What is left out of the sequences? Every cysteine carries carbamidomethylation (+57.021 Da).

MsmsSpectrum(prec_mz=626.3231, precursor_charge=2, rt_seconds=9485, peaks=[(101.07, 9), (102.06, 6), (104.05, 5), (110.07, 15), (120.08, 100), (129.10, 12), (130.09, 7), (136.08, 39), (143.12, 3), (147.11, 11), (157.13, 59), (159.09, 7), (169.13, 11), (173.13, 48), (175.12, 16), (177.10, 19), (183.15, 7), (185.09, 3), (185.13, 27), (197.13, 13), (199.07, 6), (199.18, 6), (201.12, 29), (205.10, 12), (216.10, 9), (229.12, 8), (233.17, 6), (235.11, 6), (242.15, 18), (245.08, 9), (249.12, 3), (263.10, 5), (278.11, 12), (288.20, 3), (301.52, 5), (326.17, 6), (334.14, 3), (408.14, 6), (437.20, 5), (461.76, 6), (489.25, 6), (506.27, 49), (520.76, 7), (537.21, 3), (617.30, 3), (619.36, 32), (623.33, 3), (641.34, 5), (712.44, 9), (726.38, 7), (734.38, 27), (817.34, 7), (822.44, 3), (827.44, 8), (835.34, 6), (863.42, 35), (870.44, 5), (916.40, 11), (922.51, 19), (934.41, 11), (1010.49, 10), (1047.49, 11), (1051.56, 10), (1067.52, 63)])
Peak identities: 175.12 y1 +R, 506.27 y4 +PFS, 619.36 y5 +L, 734.38 y6 +D, 863.42 y7 +E, 1010.49 y8 +F, 1067.52 y9 +G, 185.13 b2 +AL, 242.15 b3 +G, 157.13 a2, 177.10 internal GF-28, 201.12 internal DL-28, 205.10 internal GF, 229.12 internal DL, 235.11 internal FS, 245.08 internal ED, 326.17 internal DLP, 334.14 internal GFE, 102.06 imm(E), 120.08 imm(F)
Leading candidate: ALGFEDLPFSR - 99%
Formula: C58H86N14O17
Precursor error: +1.7 ppm
Intensity explained: 57%
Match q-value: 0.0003
Measured neutral mass: 1250.632 Da
Stretches of unproven order: A1-L2, P8-S10

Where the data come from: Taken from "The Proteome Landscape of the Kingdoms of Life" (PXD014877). Protease used: trypsin. Acquired on Q Exactive with HCD.